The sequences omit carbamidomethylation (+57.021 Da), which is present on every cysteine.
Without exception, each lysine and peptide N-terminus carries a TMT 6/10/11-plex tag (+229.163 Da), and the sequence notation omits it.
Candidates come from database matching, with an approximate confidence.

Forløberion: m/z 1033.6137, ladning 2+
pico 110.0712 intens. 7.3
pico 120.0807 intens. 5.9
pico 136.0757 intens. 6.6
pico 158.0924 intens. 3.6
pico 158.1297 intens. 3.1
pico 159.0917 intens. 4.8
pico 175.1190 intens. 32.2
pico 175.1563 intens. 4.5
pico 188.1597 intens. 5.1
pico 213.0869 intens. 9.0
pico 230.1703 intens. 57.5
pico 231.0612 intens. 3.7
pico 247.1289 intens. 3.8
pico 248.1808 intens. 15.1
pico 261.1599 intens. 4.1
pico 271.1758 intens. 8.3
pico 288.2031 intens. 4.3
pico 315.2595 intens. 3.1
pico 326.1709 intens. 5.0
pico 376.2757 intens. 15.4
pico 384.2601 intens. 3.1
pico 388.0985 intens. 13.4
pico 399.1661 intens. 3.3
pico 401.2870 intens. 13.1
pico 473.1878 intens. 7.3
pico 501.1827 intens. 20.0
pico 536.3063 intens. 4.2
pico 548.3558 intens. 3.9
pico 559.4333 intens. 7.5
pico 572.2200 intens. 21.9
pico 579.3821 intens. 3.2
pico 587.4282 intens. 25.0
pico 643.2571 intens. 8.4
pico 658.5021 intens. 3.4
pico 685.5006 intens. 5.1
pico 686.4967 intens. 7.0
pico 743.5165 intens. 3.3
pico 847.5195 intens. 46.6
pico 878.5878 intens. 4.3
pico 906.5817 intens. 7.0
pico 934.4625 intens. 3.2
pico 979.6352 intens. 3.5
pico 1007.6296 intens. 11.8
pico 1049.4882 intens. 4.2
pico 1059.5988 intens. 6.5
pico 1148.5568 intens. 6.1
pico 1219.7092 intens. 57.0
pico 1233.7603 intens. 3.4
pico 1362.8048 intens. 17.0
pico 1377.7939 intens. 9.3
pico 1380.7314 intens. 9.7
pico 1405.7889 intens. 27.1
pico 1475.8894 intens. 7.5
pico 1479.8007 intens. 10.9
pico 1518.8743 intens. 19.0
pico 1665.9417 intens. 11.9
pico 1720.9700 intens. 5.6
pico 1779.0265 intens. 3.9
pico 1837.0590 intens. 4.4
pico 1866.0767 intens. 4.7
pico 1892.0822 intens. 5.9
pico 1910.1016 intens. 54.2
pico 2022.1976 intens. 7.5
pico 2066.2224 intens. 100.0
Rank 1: KVGYTPDWIFLLR
P(correct): 99%
Chemical formula: C95[13C]8H158N20[15N]2O22
Calculated monoisotopic mass: 2065.2130 Da
Precursor error: -0.1 ppm
Matched intensity: 66%
Cleavages seen: 11 of 12
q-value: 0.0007
Observed mass: 2065.213 Da
Residues whose order the peaks leave open: P6-D7
Fragment annotation:
- immonium F, 120.0807
- immonium Y, 136.0757
- y(1)-NH3, 158.0924
- immonium W, 159.0917
- y(1), 175.1190
- internal PD, 213.0869
- intact tag, 230.1703
- internal IF, 261.1599
- y(2)-NH3, 271.1758
- y(2), 288.2031
- y(3)-NH3, 384.2601
- internal PDW, 399.1661
- y(3), 401.2870
- y(4), 548.3558
- a(1), 559.4333
- b(1), 587.4282
- a(2), 658.5021
- b(2), 686.4967
- b(3), 743.5165
- y(6), 847.5195
- a(4), 878.5878
- b(4), 906.5817
- a(5), 979.6352
- b(5), 1007.6296
- y(8), 1059.5988
- b(7), 1219.7092
- a(8), 1377.7939
- y(11), 1380.7314
- b(8), 1405.7889
- y(12), 1479.8007
- b(9), 1518.8743
- b(10), 1665.9417
- b(11), 1779.0265
- precursor, 2066.2224

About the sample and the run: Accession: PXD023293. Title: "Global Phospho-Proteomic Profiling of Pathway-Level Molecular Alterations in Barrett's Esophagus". Sample from Homo sapiens. Conditions of this sample: material: esophageal biopsy; multiplexed: Barrett's esophagus, paired adjacent normal and non-Barrett's control biopsies. The proteins had been digested by trypsin. Which instrument? Q Exactive HF-X. The peak lists were processed by MaxQuant, which moves fragments of known charge to their 1+ m/z.